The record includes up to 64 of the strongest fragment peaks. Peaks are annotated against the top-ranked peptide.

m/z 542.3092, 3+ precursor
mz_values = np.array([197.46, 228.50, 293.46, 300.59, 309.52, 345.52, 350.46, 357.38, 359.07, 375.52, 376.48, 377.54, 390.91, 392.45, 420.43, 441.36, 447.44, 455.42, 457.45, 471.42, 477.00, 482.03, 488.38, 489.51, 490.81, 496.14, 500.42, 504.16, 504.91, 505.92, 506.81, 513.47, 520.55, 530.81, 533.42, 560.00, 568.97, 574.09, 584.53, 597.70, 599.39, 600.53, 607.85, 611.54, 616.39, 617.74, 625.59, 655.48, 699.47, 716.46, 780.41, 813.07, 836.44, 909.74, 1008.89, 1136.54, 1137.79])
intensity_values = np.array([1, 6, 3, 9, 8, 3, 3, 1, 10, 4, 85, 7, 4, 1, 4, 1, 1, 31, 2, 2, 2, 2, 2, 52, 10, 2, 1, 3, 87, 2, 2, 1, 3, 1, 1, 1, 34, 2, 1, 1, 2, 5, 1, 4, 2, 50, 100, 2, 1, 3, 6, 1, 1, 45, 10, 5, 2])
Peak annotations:
ion	m/z
y3-H2O²⁺ or b3-H2O²⁺	300.59
y3²⁺ or b3²⁺	309.52
y4²⁺	359.07
y1	376.48
y1 isotope	377.54
b4²⁺	390.91
b5²⁺	455.42
b2	457.45
y2	489.51
b6²⁺ or y6²⁺	504.91
b7²⁺	568.97
y3	617.74
b8²⁺	625.59
b5	909.74
y6	1008.89
Proposed sequence: [TMT6plex]-NLC[Carbamidomethyl]YEVQIK[TMT6plex] (confidence 99%)
Molecular formula: C67[13C]8H123N15[15N]2O20S | Theoretical neutral mass: 1623.9060 Da | Precursor error: -0.1 ppm | Bonds covered: 7 of 8 | Protein: Pleiotropic ABC efflux transporter of multiple drugs (PDR5, P33302) | Residues: 873-881 | Organism: Saccharomyces cerevisiae

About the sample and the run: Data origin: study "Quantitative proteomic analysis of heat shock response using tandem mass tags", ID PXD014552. The sample was prepared from Saccharomyces cerevisiae. Reduction (TCEP), alkylation (iodoacetamide), chloroform-methanol cleanup, trypsin digestion, Sep-Pak desalting, TMT 2-plex labelling, basic-pH C18 fractionation into super-fractions, nano-LC C18 on Orbitrap Fusion/Lumos with CID MS2 ion trap and SPS-HCD MS3 (multinotch). Experimental condition: run type: fraction series; method: TMT 2-plex, multinotch SPS-MS3, Orbitrap Fusion; fraction: super-fraction 6. MS2 resolution: low (0.5 m/z tolerance).